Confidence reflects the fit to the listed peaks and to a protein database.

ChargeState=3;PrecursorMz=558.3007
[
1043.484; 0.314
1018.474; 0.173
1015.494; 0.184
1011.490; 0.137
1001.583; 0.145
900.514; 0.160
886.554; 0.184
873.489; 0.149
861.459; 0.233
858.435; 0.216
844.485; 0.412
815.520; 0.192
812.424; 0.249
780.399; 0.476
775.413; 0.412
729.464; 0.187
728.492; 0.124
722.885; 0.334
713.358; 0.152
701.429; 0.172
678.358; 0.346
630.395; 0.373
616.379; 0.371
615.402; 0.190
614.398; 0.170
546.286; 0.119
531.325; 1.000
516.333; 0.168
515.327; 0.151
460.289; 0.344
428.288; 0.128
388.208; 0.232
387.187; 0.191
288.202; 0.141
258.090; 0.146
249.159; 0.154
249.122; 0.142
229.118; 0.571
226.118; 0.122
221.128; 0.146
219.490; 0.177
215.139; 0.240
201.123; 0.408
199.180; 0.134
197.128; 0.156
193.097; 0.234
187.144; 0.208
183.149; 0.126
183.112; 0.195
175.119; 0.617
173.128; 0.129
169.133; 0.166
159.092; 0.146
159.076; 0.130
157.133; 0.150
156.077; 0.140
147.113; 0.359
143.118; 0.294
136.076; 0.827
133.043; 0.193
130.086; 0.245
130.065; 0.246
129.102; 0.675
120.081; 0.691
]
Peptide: IDNDRVVC[Carbamidomethyl]AVATALR (99%)
Elemental formula: C69H121N23O23S
Intensity explained: 35%
Neutral mass: 1671.880 Da
Order not fixed by the main ion series: N3-V6, T12-A13
What each peak is: [(175.119, "y1"), (288.202, "y2"), (460.289, "y4"), (531.325, "y5"), (630.395, "y6"), (701.429, "y7"), (861.459, "y8"), (722.885, "y13++"), (780.399, "y14++"), (229.118, "b2"), (713.358, "b6"), (812.424, "b7"), (1043.484, "b9"), (201.123, "a2"), (1015.494, "a9"), (133.043, "immonium C(cam)")]

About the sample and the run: Taxon: Homo sapiens. The sample: material: medulla oblongata; clinical group: normal. Protein digestion was performed with trypsin. The fragmentation method was HCD, and the measurements were made on Q Exactive HF.